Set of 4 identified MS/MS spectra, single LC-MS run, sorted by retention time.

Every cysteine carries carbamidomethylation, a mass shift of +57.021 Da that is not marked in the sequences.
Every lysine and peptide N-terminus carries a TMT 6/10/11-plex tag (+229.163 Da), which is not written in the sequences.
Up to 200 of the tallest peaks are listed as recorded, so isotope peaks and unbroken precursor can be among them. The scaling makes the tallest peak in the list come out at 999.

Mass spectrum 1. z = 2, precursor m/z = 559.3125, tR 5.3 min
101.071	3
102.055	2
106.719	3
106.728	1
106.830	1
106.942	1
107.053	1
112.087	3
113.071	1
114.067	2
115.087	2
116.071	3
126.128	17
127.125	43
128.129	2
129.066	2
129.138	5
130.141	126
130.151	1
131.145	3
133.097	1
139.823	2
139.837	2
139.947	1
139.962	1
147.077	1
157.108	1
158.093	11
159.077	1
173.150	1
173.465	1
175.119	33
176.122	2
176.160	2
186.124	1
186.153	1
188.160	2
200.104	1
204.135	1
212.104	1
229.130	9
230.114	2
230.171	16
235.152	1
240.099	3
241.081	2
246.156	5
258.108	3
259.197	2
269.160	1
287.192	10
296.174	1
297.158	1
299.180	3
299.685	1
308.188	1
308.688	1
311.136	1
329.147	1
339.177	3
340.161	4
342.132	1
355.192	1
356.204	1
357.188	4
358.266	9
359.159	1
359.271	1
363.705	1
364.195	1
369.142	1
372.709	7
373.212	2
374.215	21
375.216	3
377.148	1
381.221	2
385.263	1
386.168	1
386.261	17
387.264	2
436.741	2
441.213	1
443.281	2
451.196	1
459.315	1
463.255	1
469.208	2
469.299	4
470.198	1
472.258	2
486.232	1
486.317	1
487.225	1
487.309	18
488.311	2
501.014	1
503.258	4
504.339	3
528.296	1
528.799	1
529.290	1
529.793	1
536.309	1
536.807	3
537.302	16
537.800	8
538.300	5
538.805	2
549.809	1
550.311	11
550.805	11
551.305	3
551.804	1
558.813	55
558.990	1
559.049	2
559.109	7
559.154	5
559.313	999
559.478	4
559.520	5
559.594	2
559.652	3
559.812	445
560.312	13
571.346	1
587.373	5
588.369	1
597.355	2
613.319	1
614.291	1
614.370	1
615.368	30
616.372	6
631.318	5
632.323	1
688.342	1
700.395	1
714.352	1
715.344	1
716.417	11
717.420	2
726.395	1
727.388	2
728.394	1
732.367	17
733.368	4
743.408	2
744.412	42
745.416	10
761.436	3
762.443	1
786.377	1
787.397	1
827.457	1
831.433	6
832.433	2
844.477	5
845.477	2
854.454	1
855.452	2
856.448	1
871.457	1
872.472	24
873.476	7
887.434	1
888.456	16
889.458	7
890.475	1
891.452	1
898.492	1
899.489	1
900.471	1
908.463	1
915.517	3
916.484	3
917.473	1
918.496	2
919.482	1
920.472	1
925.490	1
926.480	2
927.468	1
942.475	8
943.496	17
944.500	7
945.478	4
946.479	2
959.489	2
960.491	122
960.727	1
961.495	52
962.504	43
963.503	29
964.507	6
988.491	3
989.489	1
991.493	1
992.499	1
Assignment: GVTQEQAR [99%]
Calculated mass: 1116.6090 Da
Cleavages seen: 7 of 7
Neutral mass: 1116.610 Da
Order taken from the database: none
Fragment annotation: 101.071: Imm-Q, 102.055: Imm-E, 112.087: Imm-R-17, 126.128: reporter, 127.125: reporter, 128.129: reporter, 129.138: reporter, 130.141: reporter, 131.145: reporter, 157.108: y_1-18, 158.093: y_1-17, 175.119: y_1, 176.122: y_1 isotope, 200.104: internal QA, 212.104: internal TQ-18, 229.130: y_2-17, 230.114: internal TQ, 230.171: whole tag, 240.099: internal QE-18, 246.156: y_2, 258.108: internal QE, 259.197: a_1, 287.192: b_1, 311.136: internal EQA-18, 329.147: internal EQA, 356.204: y_3-18, 357.188: y_3-17, 358.266: a_2, 359.159: internal TQE, 359.271: a_2 isotope, 374.215: y_3, 375.216: y_3 isotope, 386.168: internal QEQ, 386.261: b_2, 387.264: b_2 isotope, 459.315: a_3, 469.299: b_3-18, 486.232: y_4-17, 487.309: b_3, 488.311: b_3 isotope, 503.258: y_4, 550.311: p-18^2, 559.313: p^2, 587.373: a_4, 597.355: b_4-18, 614.291: y_5-17, 615.368: b_4, 616.372: b_4 isotope, 631.318: y_5, 632.323: y_5 isotope, 714.352: y_6-18, 715.344: y_6-17, 716.417: a_5, 717.420: a_5 isotope, 726.395: b_5-18, 727.388: b_5-17, 728.394: b_5-17 isotope, 732.367: y_6, 733.368: y_6 isotope, 744.412: b_5, 745.416: b_5 isotope, 831.433: y_7, 832.433: y_7 isotope, 844.477: a_6, 845.477: a_6 isotope, 854.454: b_6-18, 872.472: b_6, 873.476: b_6 isotope, 925.490: b_7-18, 926.480: b_7-17

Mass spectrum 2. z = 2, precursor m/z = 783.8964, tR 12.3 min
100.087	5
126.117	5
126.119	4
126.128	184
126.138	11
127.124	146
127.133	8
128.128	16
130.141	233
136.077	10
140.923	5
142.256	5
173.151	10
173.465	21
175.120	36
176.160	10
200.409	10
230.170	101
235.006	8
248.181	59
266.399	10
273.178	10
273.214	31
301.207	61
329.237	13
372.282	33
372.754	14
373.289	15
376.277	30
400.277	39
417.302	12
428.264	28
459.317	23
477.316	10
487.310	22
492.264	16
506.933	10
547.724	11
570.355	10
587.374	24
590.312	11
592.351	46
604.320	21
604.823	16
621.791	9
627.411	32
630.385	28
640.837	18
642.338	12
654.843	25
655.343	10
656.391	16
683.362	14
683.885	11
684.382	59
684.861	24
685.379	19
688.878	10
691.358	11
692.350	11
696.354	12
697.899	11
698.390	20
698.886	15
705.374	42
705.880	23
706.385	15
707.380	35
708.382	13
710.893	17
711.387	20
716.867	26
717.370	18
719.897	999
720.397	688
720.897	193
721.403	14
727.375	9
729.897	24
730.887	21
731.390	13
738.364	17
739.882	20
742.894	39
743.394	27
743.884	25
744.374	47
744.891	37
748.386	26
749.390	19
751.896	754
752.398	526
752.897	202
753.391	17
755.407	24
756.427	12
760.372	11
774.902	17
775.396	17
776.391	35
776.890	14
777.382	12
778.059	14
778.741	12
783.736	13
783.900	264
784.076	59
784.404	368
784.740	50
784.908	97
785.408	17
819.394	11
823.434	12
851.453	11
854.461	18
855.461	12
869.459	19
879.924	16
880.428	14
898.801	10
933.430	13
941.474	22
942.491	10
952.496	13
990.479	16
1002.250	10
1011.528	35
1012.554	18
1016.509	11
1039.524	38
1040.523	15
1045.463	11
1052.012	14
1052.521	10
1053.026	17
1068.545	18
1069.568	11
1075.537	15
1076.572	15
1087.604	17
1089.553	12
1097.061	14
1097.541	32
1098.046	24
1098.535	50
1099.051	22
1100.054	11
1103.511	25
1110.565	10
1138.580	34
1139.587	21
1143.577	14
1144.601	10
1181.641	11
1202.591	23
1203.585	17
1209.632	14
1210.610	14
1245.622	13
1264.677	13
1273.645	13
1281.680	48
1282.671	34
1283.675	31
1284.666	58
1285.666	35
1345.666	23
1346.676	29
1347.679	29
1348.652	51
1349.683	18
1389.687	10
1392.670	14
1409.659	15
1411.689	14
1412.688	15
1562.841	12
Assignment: AVSM(ox)NPTEGLM(ox)R [90%]
Calculated mass: 1565.7745 Da
Cleavages seen: 8 of 11
Neutral mass: 1565.778 Da
Order taken from the database: P6-E8, G9-L10
Fragment annotation: 126.117: reporter, 126.119: reporter, 126.128: reporter, 127.124: reporter, 127.133: reporter, 128.128: reporter, 130.141: reporter, 175.120: y_1, 230.170: whole tag, 273.214: a_1, 301.207: b_1, 372.282: a_2, 373.289: a_2 isotope, 400.277: b_2, 428.264: y_4-64, 459.317: a_3, 487.310: b_3, 492.264: y_4, 720.397: a_5, 721.403: a_5 isotope, 748.386: b_5, 749.390: b_5 isotope, 751.896: p-64^2, 752.398: p-64^2 isotope, 752.897: p-64^2 2nd isotope, 755.407: y_7-64, 774.902: p-18^2, 783.900: p^2, 784.404: p^2 isotope, 784.908: p^2 2nd isotope, 785.408: p^2 3rd isotope, 819.394: y_7, 933.430: y_8, 1011.528: b_8-64, 1075.537: b_8, 1103.511: y_10-64, 1181.641: b_10-64, 1202.591: y_11-64, 1203.585: y_11-64 isotope, 1245.622: b_10, 1392.670: b_11

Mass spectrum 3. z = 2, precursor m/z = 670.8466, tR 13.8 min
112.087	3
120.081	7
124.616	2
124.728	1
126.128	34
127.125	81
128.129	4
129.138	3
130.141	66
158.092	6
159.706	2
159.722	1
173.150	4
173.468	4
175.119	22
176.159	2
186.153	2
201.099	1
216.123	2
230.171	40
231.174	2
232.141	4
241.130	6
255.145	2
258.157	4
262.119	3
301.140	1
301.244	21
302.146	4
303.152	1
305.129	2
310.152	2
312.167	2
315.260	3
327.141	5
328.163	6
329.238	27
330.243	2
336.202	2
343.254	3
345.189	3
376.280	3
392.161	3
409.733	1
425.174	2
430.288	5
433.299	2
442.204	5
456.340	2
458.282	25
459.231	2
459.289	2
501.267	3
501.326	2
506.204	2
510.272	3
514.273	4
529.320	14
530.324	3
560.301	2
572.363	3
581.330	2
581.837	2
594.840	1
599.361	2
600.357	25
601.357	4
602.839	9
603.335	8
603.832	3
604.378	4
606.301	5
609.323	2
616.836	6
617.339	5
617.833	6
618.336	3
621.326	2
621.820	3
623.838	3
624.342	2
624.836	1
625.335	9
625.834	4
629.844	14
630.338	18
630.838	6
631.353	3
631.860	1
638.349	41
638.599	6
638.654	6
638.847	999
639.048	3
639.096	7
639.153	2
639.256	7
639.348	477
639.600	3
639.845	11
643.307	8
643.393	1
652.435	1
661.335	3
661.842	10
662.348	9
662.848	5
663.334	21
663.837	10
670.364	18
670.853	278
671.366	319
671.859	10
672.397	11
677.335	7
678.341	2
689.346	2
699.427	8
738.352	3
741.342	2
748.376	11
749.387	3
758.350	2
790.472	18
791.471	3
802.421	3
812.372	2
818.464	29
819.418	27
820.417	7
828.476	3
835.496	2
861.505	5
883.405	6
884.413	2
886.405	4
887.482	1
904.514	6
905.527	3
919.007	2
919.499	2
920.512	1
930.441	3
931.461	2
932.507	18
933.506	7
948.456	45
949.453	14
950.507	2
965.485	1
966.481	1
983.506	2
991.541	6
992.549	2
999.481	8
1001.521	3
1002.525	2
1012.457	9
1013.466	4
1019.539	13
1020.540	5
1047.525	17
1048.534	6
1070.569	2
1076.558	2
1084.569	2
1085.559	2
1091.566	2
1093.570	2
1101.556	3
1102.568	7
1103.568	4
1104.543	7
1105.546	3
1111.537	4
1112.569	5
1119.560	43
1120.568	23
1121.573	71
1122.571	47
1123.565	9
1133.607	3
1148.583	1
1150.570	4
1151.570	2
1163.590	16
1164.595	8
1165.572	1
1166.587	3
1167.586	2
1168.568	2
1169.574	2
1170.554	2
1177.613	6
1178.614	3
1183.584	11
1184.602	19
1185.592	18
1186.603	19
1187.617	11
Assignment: VEAAAFNSM(ox)R [90%]
Calculated mass: 1339.6757 Da
Cleavages seen: 8 of 9
Neutral mass: 1339.679 Da
Order taken from the database: A5-F6
Fragment annotation: 112.087: Imm-R-17, 120.081: Imm-F, 126.128: reporter, 127.125: reporter, 128.129: reporter, 129.138: reporter, 130.141: reporter, 158.092: y_1-17, 175.119: y_1, 230.171: whole tag, 231.174: whole tag isotope, 258.157: y_2-64, 301.244: a_1, 305.129: y_2-17, 327.141: y_5-17^2, 329.238: b_1, 330.243: b_1 isotope, 345.189: y_3-64, 392.161: y_3-17, 430.288: a_2, 458.282: b_2, 459.231: y_4-64, 459.289: b_2 isotope, 501.326: a_3, 506.204: y_4-17, 529.320: b_3, 530.324: b_3 isotope, 572.363: a_4, 600.357: b_4, 601.357: b_4 isotope, 606.301: y_5-64, 638.847: p-64^2, 661.842: p-18^2, 662.348: p-18^2 isotope, 662.848: p-18^2 2nd isotope, 677.335: y_6-64, 678.341: y_6-64 isotope, 741.342: y_6, 748.376: y_7-64, 790.472: a_6, 791.471: a_6 isotope, 812.372: y_7, 818.464: b_6, 819.418: y_8-64, 820.417: y_8-64 isotope, 883.405: y_8, 884.413: y_8 isotope, 904.514: a_7, 932.507: b_7, 933.506: b_7 isotope, 948.456: y_9-64, 949.453: y_9-64 isotope, 991.541: a_8, 992.549: a_8 isotope, 1001.521: b_8-18, 1002.525: b_8-18 isotope, 1012.457: y_9, 1013.466: y_9 isotope, 1019.539: b_8, 1020.540: b_8 isotope

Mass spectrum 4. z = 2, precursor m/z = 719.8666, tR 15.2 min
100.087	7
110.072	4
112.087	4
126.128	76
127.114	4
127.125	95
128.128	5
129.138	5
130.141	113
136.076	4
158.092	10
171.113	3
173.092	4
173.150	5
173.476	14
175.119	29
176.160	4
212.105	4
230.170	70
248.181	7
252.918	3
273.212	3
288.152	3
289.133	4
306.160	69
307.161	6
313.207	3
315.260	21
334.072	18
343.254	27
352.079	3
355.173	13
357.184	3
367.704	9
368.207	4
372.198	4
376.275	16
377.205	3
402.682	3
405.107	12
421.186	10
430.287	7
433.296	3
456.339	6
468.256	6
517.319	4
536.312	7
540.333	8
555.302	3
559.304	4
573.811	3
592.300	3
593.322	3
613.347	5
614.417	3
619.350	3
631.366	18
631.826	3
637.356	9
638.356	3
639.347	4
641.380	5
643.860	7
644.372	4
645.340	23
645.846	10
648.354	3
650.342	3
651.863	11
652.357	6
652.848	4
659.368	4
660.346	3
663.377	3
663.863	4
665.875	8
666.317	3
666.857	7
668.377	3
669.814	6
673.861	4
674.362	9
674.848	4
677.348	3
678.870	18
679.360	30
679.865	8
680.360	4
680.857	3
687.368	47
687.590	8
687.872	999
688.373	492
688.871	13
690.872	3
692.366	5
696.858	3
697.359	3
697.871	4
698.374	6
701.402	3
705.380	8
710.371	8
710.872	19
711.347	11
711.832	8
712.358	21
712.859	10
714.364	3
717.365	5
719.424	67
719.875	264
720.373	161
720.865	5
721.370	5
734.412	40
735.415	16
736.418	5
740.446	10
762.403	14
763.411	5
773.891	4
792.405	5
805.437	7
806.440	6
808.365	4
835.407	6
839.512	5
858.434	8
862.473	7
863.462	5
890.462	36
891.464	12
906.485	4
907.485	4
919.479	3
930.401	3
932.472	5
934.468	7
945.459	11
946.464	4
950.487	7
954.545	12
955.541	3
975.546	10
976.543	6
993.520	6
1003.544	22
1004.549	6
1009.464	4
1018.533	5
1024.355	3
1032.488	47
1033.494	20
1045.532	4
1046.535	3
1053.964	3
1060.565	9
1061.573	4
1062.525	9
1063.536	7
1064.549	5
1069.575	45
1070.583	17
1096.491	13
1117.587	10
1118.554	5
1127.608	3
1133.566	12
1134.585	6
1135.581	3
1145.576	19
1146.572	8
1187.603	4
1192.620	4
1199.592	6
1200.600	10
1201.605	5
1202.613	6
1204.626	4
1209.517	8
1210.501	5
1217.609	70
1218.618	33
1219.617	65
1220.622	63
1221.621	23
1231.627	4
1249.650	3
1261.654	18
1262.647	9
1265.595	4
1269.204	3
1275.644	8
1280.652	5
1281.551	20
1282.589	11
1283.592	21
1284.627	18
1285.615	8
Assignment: LSSNMQIGGM(ox)R [90%]
Calculated mass: 1437.7271 Da
Cleavages seen: 10 of 10
Neutral mass: 1437.719 Da
Order taken from the database: none
Fragment annotation: 112.087: Imm-R-17, 126.128: reporter, 127.125: reporter, 128.128: reporter, 129.138: reporter, 130.141: reporter, 158.092: y_1-17, 175.119: y_1, 230.170: whole tag, 315.260: a_1, 343.254: b_1, 372.198: y_4-64, 430.287: b_2, 517.319: b_3, 613.347: b_4-18, 631.366: b_4, 677.348: y_6, 687.872: p-64^2, 688.373: p-64^2 isotope, 688.871: p-64^2 2nd isotope, 710.872: p-18^2, 719.875: p^2, 720.373: p^2 isotope, 734.412: a_5, 735.415: a_5 isotope, 736.418: a_5 2nd isotope, 762.403: b_5, 763.411: b_5 isotope, 890.462: b_6, 891.464: b_6 isotope, 945.459: y_9-64, 946.464: y_9-64 isotope, 975.546: a_7, 976.543: a_7 isotope, 1003.544: b_7, 1004.549: b_7 isotope, 1009.464: y_9, 1032.488: y_10-64, 1033.494: y_10-64 isotope, 1060.565: b_8, 1061.573: b_8 isotope, 1096.491: y_10, 1117.587: b_9

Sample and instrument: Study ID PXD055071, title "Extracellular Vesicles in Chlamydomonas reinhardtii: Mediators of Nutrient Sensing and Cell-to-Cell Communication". Sample: Chlamydomonas reinhardtii. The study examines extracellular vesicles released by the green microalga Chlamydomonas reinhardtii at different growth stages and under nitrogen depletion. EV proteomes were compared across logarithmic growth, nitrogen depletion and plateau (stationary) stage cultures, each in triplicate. Experimental condition: material: extracellular vesicles from culture medium. The peptides come from proteins digested with trypsin. Measured on Orbitrap Fusion (HCD).